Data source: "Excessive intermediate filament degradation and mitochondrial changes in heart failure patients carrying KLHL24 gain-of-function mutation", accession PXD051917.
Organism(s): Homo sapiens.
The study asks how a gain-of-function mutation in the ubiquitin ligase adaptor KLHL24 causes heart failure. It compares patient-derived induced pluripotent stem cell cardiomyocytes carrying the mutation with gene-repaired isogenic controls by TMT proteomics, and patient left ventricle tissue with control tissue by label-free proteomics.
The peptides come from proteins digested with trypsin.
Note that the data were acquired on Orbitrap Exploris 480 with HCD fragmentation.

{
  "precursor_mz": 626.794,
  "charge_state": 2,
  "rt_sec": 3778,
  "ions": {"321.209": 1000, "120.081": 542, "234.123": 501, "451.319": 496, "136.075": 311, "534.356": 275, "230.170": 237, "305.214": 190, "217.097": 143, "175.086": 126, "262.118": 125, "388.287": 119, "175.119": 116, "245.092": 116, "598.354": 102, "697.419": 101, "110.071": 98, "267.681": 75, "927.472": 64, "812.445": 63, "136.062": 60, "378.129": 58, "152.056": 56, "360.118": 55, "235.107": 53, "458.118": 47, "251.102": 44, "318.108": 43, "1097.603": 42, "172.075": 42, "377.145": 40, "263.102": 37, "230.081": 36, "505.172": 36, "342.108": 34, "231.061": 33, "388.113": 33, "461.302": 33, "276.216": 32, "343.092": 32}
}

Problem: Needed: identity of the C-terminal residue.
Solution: Lysine (K).

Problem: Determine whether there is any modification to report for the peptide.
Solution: Yes. Modification entry: oxidation on M6 and a TMTpro tag on K7.

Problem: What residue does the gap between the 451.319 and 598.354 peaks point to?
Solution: The difference is 147.035, which corresponds to methionine (M) with oxidation, residue mass 147.035.

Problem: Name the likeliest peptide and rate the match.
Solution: NFDDYM(+15.99)K(+304.21)
Certainty: 0.98

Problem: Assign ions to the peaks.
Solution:
120.08	F immonium
136.08	Y immonium
231.06	int(DD)
234.12	a2
235.11	int(FD-28)
245.09	b2-17
262.12	b2
263.10	int(FD)
305.21	intact tag
360.12	b3-17
377.15	b3
378.13	int(FDD)
451.32	y1
534.36	y2-64
598.35	y2
697.42	y3-64
812.45	y4-64
927.47	y5-64

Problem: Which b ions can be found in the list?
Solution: b2 and b3.

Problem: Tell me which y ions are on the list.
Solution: y1 and y2.

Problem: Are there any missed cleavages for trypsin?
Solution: No site was missed.